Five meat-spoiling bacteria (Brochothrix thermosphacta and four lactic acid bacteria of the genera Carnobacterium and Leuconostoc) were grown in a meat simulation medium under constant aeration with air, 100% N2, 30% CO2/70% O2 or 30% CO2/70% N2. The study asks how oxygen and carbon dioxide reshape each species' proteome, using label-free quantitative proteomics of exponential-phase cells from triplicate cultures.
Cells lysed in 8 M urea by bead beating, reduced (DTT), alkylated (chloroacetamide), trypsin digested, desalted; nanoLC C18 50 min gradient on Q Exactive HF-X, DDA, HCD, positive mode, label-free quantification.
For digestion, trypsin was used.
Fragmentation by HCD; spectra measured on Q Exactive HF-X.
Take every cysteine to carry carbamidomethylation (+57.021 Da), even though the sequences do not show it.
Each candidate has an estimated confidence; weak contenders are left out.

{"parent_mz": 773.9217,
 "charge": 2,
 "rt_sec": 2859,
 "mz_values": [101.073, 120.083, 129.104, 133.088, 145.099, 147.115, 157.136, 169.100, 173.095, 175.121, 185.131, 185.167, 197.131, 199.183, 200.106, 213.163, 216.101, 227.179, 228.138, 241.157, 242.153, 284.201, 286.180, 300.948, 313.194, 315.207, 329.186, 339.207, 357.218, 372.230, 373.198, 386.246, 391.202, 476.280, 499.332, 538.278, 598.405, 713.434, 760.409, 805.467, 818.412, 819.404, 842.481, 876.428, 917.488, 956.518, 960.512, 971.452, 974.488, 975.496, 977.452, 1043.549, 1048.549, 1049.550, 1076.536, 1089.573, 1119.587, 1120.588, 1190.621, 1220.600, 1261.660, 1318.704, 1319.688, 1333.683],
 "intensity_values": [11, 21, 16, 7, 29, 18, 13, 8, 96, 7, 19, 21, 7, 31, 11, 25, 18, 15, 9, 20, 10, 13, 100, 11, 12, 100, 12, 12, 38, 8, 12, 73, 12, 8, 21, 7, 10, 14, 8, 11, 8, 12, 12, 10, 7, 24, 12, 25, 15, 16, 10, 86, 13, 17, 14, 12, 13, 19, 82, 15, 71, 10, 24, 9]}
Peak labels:
- 120.08: imm. F
- 129.10: y1-H2O
- 145.10: a2
- 147.12: y1
- 157.14: int AI-CO
- 169.10: int AP
- 173.10: b2
- 185.13: int AI
- 185.17: int VI-CO
- 213.16: int VI
- 284.20: int VIA
- 286.18: b3
- 315.21: y3
- 339.21: b4-H2O
- 357.22: b4
- 386.25: y4
- 499.33: y5
- 598.41: y6
- 713.43: y7
- 842.48: y8
- 956.52: y9
- 1043.55: y10
- 1190.62: y11
- 1261.66: y12
ID: TAIAFSNEDVIAPAK
How sure: 99%
Molecular formula: C69H111N17O23; Calculated mass: 1545.8039 Da; Share of listed intensity explained: 65%; Cleavages seen: 12 of 14; Protein: Large ribosomal subunit protein uL10 (rplJ, A0A2R7ZTL2); Position in protein: 81-95; Neutral mass: 1545.829 Da; Termini: one end was not made by the enzyme; Stretches of unproven order: T1-A2, P13-A14